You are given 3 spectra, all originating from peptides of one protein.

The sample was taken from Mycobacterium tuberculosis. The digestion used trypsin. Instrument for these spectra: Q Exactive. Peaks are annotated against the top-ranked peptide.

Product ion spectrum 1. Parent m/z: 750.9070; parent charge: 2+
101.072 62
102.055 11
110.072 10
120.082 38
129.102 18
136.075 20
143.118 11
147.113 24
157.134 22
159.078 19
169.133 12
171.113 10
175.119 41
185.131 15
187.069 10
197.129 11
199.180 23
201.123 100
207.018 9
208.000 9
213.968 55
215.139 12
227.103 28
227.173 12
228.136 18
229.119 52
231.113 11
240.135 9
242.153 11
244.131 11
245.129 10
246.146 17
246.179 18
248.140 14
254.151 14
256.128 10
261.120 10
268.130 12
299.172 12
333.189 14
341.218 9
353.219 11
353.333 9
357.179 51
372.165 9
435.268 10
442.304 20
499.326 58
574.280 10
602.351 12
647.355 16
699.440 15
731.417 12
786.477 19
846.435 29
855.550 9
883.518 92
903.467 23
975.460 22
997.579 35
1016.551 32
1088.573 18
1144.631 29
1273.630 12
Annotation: 101.07: Q immonium; 120.08: F immonium; 129.10: y1-18; 147.11: y1; 169.13: PV-28 internal; 197.13: PV internal; 201.12: a2; 229.12: b2; 242.15: LQ internal; 246.18: y2; 254.15: VGP internal; 341.22: y7-18(2+); 353.22: VGPV internal; 357.18: b3; 442.30: y4; 499.33: y5; 699.44: y7; 786.48: y8; 883.52: y9; 997.58: y10; 1144.63: y11
Assignment: DLQFNPSTVGPVVK
Assignment confidence: 0.99

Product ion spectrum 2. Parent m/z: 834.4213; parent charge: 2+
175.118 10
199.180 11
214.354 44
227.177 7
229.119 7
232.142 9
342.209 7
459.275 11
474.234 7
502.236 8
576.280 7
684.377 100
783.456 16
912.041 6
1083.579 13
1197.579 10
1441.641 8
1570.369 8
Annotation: 175.12: y1; 199.18: a2; 227.18: b2; 229.12: LD internal; 232.14: y2; 342.21: b3; 459.28: y5; 684.38: y7; 783.46: y8; 1083.58: y11; 1197.58: y12; 1441.64: y14
Assignment: ILDENGNEVPQGAVGR
Assignment confidence: 0.99

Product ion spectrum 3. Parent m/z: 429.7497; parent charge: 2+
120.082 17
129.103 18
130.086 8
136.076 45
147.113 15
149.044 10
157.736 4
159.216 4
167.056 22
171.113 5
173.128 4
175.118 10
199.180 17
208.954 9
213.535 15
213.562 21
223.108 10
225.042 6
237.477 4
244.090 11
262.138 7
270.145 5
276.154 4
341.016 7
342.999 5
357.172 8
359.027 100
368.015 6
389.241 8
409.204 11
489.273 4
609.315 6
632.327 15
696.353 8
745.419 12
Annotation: 129.10: y1-18; 130.09: y1-17; 147.11: y1; 199.18: a2; 276.15: y2; 389.24: y3; 632.33: y5; 745.42: y6
Assignment: ILDQLEK
Assignment confidence: 0.99

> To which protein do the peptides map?
Long-chain-fatty-acid--CoA ligase FadD13 (fadD2, A0A2I7W307).

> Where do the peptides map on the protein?
ILDQLEK (321-327), DLQFNPSTVGPVVK (382-395), ILDENGNEVPQGAVGR (401-416).

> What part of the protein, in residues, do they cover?
The peptides cover 37 of the 560 residues, i.e. 7%.